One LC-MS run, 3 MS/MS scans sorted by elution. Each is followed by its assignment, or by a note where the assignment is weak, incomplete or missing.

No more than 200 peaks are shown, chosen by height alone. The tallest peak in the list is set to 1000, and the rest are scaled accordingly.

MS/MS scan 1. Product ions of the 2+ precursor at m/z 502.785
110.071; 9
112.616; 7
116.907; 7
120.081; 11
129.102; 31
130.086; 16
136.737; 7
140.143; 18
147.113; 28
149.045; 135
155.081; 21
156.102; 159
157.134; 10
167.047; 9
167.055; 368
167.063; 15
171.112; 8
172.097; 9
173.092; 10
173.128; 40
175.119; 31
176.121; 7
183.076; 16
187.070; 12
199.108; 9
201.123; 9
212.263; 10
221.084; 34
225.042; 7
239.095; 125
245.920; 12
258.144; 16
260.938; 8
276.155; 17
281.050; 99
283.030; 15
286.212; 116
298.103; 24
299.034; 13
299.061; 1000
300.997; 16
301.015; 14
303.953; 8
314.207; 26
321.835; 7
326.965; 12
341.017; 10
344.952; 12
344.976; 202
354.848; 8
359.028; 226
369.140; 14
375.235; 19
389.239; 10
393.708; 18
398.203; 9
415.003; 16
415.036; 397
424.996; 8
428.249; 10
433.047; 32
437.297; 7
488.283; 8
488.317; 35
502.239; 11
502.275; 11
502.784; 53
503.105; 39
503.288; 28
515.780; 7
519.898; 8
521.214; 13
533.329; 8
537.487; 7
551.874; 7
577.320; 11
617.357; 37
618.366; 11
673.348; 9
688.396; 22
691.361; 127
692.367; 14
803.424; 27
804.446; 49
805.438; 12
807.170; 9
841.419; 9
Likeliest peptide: K[Lactyl]LNSTLEK
Reliability: low, 40%
Measured neutral mass: 1003.555 Da
Annotated peaks: 129.102 (y_1-H2O), 130.086 (y_1-NH3), 147.113 (y_1), 173.128 (a_1), 258.144 (b_4 2+), 276.155 (y_2), 286.212 (a_2), 314.207 (b_2), 389.239 (y_3), 428.249 (b_3), 502.784 (prec 2+), 503.288 (prec 2+ isotope), 577.320 (y_5), 673.348 (y_6-H2O), 691.361 (y_6), 692.367 (y_6 isotope), 804.446 (y_7)

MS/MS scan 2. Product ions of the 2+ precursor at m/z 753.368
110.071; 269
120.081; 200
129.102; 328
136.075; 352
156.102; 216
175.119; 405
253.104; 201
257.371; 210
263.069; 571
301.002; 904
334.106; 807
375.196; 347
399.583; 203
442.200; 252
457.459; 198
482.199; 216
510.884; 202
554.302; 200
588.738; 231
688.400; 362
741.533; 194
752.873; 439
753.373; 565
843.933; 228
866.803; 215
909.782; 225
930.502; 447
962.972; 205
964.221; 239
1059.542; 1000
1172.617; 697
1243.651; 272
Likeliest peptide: M[Oxidation]DALENQLK[Lactyl]EAR
Reliability: high, 90%
Monoisotopic mass: 1504.7192 Da | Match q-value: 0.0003 | Measured neutral mass: 1504.721 Da
Annotated peaks: 175.119 (y_1), 263.069 (b_2), 334.106 (b_3), 375.196 (y_3), 688.400 (y_5), 930.502 (y_7), 1059.542 (y_8), 1172.617 (y_9), 1243.651 (y_10)

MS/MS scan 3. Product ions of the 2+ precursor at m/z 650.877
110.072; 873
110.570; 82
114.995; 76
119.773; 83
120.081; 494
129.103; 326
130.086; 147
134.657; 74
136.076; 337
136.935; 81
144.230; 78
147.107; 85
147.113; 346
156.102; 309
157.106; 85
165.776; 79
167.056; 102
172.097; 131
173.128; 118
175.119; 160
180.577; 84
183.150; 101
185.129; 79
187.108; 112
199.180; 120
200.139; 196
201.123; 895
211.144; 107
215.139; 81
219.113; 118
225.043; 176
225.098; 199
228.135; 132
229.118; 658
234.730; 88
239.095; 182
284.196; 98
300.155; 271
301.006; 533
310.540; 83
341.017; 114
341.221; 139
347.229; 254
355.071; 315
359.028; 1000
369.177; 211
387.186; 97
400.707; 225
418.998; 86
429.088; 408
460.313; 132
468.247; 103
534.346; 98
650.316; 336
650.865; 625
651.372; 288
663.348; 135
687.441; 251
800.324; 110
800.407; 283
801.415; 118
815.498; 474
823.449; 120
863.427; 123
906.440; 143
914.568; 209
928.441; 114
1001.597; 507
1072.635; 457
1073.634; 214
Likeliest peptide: DLASVQNLIK[Lactyl]K
Reliability: high, 90%
Monoisotopic mass: 1299.7398 Da | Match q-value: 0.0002 | Measured neutral mass: 1299.739 Da
Annotated peaks: 129.103 (y_1-H2O), 130.086 (y_1-NH3), 147.113 (y_1), 201.123 (a_2), 229.118 (b_2), 300.155 (b_3), 341.221 (int NLI), 347.229 (y_2), 369.177 (b_4-H2O), 387.186 (b_4), 460.313 (y_3), 468.247 (b_5-H2O), 687.441 (y_5), 815.498 (y_6), 914.568 (y_7), 1001.597 (y_8), 1072.635 (y_9), 1073.634 (y_9 isotope)

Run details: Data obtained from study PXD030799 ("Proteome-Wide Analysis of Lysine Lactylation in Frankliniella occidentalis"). The sample was taken from Frankliniella sp. BIOUG14947-G11. Survey of lysine lactylation across the proteome of the western flower thrips, a vector of plant viruses. Whole thrips proteins were digested and lactylated peptides were enriched with an anti-lactyllysine antibody; there are no experimental groups. Recorded for this sample: material: whole insect; extract: anti-lactyllysine immunoaffinity enrichment. Cleaved with trypsin. Fragmentation by HCD; spectra measured on Q Exactive HF.